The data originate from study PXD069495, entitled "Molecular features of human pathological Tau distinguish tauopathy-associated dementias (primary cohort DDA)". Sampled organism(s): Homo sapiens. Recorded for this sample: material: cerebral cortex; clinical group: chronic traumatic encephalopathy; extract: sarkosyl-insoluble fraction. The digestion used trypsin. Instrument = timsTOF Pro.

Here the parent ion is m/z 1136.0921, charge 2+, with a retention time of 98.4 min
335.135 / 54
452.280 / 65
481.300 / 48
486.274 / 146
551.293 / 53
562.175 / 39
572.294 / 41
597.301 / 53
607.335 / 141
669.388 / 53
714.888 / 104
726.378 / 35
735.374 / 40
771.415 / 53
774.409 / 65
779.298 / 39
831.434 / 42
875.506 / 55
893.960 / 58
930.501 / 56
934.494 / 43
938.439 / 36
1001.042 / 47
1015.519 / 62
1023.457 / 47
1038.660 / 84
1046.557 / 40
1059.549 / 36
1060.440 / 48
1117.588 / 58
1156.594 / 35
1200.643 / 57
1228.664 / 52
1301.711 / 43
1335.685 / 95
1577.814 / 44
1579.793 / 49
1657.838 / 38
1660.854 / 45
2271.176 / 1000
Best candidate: VC(+71.04)LVQGTAEALNAVHSFIAEK 0.90
Mods: propionamide on C2
Mass error: -1.4 ppm
Backbone bonds with an ion: 9 of 20
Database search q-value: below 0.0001
Fragment assignments: 2271.176 (parent), 486.274 (b4), 607.335 (y5), 714.888 (y13^2), 930.501 (y8), 597.301 (b5-17), 1228.664 (y11), 1577.814 (b15), 934.494 (y18-17^2), 831.434 (y7), 1657.838 (y16), 1156.594 (b11)